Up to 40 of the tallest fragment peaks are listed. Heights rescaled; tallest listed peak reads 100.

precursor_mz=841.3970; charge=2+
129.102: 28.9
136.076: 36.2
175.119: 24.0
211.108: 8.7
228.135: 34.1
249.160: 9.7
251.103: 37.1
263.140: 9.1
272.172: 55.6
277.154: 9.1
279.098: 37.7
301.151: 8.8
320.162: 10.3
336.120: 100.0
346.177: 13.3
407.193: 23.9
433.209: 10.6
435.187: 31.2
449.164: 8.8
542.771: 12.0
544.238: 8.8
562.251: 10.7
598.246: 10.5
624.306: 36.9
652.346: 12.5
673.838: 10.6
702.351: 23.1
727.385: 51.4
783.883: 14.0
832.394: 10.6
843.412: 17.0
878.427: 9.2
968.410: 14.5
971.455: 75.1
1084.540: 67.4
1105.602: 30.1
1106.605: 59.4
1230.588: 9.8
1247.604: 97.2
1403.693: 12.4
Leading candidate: DYGVYLEDSGH(+57.02)TLR
Conf.: 0.70
Interpreted peaks: 336.12 b_3, 1247.60 y_10, 971.46 y_8, 1084.54 y_9, 727.39 y_6, 279.10 b_2, 251.10 a_2, 624.31 y_10++, 136.08 imm Y, 435.19 b_4, 175.12 y_1, 407.19 a_4, 702.35 y_12++, 783.88 y_13++, 1403.69 y_12, 542.77 y_9++, 832.39 precursor-H2O++, 673.84 y_11++, 598.25 b_5, 320.16 int(YGV), 1230.59 y_10-NH3, 249.16 int(YL-CO), 263.14 int(VY), 277.15 int(YL)

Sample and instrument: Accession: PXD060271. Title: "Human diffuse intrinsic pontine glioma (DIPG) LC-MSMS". Sample: Homo sapiens. Digestion: trypsin. Precursors were fragmented using HCD; instrument: Q Exactive HF.